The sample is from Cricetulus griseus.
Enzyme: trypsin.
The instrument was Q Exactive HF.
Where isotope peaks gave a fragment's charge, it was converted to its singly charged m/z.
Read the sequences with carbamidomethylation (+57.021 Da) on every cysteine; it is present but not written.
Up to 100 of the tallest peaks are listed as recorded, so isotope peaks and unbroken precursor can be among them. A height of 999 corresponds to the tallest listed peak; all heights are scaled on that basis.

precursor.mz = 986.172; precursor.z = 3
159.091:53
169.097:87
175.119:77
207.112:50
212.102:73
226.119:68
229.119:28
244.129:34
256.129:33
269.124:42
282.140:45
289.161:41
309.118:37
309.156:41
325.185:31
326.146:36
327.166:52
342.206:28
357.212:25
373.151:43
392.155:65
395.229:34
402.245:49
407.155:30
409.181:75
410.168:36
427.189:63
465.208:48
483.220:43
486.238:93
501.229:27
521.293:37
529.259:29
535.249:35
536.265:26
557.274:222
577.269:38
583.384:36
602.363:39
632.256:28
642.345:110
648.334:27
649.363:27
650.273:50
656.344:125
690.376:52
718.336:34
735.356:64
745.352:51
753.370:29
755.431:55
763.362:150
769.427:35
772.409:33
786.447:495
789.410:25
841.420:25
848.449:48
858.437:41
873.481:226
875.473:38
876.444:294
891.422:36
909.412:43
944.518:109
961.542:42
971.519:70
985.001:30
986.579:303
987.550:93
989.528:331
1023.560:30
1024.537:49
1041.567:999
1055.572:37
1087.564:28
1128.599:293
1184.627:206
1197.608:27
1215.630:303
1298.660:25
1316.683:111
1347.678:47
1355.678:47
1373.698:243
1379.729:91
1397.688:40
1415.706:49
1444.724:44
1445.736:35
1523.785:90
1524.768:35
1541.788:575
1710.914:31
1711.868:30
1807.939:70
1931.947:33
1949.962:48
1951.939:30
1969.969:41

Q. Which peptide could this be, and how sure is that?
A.
- SFGDKDLILPNGGTPAGTSSPASPSSLLNR	almost certain

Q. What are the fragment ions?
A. 175.12 is y1; 289.16 is y2; 402.25 is y3; 602.36 is y5; 786.45 is y7; 873.48 is y8; 944.52 is y9; 1041.57 is y10; 1128.60 is y11; 1215.63 is y12; 1316.68 is y13; 1373.70 is y14; 1444.72 is y15; 1541.79 is y16; 407.16 is b4; 535.25 is b5; 650.27 is b6; 763.36 is b7; 876.44 is b8; 989.53 is b9; 1415.71 is b14; 1023.56 is y10-H2O; 1024.54 is y10-NH3; 1197.61 is y12-H2O; 1298.66 is y13-H2O; 1355.68 is y14-H2O; 1523.79 is y16-H2O; 1524.77 is y16-NH3; 841.42 is y18-H2O^2; 1949.96 is y21-H2O; 745.35 is b7-H2O; 858.44 is b8-H2O; 971.52 is b9-H2O; 207.11 is a2; 848.45 is a8; 169.10 is internal PA; 212.10 is internal PN; 226.12 is internal PAG; 229.12 is internal DL; 244.13 is internal DK; 256.13 is internal GTP; 269.12 is internal PNG; 325.19 is internal LPN; 326.15 is internal PNGG; 327.17 is internal GTPA; 357.21 is internal KDL; 427.19 is internal PNGGT; 501.23 is internal PAGTSS; 1445.74 is y15 13C

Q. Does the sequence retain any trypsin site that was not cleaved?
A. n = 1; after K5.

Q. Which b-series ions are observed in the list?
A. b4, b5, b6, b7, b8, b9 and b14.